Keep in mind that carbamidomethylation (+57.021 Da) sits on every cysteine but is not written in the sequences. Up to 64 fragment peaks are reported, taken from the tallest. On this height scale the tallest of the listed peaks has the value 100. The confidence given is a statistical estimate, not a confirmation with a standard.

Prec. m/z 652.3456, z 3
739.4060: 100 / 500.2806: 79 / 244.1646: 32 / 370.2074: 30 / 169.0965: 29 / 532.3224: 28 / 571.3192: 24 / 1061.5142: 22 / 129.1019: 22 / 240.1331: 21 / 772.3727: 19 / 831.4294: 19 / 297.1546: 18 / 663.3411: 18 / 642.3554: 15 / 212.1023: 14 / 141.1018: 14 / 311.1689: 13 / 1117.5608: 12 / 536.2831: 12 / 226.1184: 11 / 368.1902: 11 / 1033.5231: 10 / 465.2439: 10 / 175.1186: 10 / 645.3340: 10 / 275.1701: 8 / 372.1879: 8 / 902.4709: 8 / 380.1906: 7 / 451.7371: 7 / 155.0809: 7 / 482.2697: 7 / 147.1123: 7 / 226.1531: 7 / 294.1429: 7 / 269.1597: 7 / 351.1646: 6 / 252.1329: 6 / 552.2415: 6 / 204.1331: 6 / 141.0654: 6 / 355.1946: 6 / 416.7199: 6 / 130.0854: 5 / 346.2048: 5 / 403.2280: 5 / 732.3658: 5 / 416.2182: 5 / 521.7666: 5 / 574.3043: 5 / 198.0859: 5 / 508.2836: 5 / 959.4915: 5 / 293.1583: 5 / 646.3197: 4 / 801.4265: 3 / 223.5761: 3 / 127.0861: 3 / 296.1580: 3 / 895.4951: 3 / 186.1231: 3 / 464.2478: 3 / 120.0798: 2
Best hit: NPVGPPTPAAGTGVPAAPGAAGK
Confidence in the match: 0.99
Modifications: none; Chemical formula: C86H139N25O27; Calculated mass: 1954.0272 Da; Precursor mass error: -6.3 ppm; Matched intensity: 71%; Cleavages seen: 19 of 22; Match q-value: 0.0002; Species: Mus musculus; Precursor neutral mass: 1954.015 Da
Ions assigned:
- 739.4060: y9
- 500.2806: y6
- 370.2074: y9²⁺
- 169.0965: internal PA
- 571.3192: y7
- 129.1019: y1-H2O
- 240.1331: internal PAA
- 831.4294: b9
- 297.1546: internal PAAG
- 663.3411: b7
- 642.3554: y8
- 212.1023: b2
- 141.1018: internal PA-CO
- 311.1689: b3
- 1117.5608: b13
- 226.1184: internal APG
- 368.1902: b4
- 465.2439: b5
- 645.3340: b7-H2O
- 275.1701: y3
- 902.4709: b10
- 155.0809: internal GP
- 147.1123: y1
- 294.1429: b3-NH3
- 351.1646: b4-NH3
- 252.1329: internal GPP
- 204.1331: y2
- 355.1946: internal TGVP
- 130.0854: y1-NH3
- 346.2048: y4
- 403.2280: y5
- 959.4915: b11
- 293.1583: b3-H2O
- 646.3197: b7-NH3
- 127.0861: internal GP-CO
- 296.1580: internal PPT
- 895.4951: y11
- 186.1231: y2-H2O
- 464.2478: internal PPTPA

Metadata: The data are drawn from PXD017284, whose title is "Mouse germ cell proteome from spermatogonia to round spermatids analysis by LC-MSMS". The sample is from Mus musculus. Experimental condition: material: male germ cells; fraction: fraction 4. Cleaved with trypsin. Setup: Q Exactive HF, HCD.